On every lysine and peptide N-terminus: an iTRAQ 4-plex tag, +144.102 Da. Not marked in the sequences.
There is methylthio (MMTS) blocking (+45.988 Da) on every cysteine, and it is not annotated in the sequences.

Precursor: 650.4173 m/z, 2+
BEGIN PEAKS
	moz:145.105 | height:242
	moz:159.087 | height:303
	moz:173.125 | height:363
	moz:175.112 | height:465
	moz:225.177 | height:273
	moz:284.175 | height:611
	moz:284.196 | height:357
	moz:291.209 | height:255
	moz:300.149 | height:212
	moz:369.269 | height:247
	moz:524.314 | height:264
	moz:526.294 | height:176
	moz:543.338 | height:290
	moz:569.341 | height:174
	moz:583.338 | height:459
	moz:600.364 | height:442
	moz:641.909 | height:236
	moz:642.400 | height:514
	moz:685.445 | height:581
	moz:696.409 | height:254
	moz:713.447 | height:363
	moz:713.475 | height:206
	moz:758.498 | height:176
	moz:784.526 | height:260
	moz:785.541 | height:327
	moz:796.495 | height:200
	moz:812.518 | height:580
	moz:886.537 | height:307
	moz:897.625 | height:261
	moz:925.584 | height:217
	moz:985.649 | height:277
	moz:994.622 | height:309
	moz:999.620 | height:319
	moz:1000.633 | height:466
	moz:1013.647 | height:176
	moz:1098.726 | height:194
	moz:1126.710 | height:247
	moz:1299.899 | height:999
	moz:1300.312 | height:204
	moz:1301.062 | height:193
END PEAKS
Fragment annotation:
y8: 886.54
y9: 999.62
b3: 543.34
b4: 600.36
b5: 713.45
b6: 812.52
b7: 925.58
b4-NH3: 583.34
b5-NH3: 696.41
b8-H2O: 994.62
a5: 685.45
parent-NH3²⁺: 641.91
Interpretation: RLEGLVLSIR
Probability correct: 0.99
Chemical formula: C55[13C]3H106N17[15N]O15 | Calculated monoisotopic mass: 1298.8156 Da | Precursor mass error: +3.4 ppm | Share of listed intensity explained: 34% | Cleavages seen: 7 of 9 | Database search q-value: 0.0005 | Observed mass: 1298.820 Da

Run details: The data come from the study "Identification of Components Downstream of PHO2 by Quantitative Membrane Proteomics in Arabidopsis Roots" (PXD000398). Species sampled: Arabidopsis thaliana. The study searched for proteins downstream of the ubiquitin-conjugating enzyme PHO2 in Arabidopsis roots. It used iTRAQ-labelled quantitative membrane proteomics, comparing wild type and the pho2 mutant under two phosphate growth conditions, with SCX-fractionated replicate sets. Experimental condition: material: root; fraction: SCX fraction 48. Proteolytic enzyme: trypsin. The peptides were measured on TripleTOF 5600.